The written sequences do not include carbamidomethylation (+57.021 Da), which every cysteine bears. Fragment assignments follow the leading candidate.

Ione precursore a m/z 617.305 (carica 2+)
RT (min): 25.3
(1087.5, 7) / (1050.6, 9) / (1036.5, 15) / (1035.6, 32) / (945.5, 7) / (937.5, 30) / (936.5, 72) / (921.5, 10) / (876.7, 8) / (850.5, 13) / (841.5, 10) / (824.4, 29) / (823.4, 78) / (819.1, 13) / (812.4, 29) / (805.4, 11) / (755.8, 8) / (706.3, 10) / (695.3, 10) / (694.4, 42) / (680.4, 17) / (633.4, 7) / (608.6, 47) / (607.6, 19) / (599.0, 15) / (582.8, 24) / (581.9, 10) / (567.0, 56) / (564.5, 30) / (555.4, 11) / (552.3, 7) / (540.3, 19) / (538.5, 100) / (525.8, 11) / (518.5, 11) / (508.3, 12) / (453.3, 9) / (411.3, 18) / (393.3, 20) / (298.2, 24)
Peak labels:
508.3 y4
694.4 y6
823.4 y7
936.5 y8
1035.6 y9
518.5 y9^2+
567.0 y10^2+
298.2 b3
411.3 b4
540.3 b5
841.5 b8
1087.5 b10
805.4 y7-H2O
393.3 b4-H2O or y3
608.6 prec-H2O^2+
695.3 y6 isotope
824.4 y7 isotope
937.5 y8 isotope
1036.5 y9 isotope
ID: TPVLESVDMDK - 0.99
Precursor neutral mass: 1232.595 Da

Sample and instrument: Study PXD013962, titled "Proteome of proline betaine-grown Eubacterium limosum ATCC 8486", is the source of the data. The sample analysed here came from Eubacterium limosum. The sample: strain: ATCC 8486; material: cells; medium: defined medium with 50 mM proline betaine; treatment: growth substrate proline betaine. The proteins had been digested by trypsin. The mass spectrometer was Orbitrap Fusion. Fragments were measured at unit resolution, so match them within 0.5 m/z.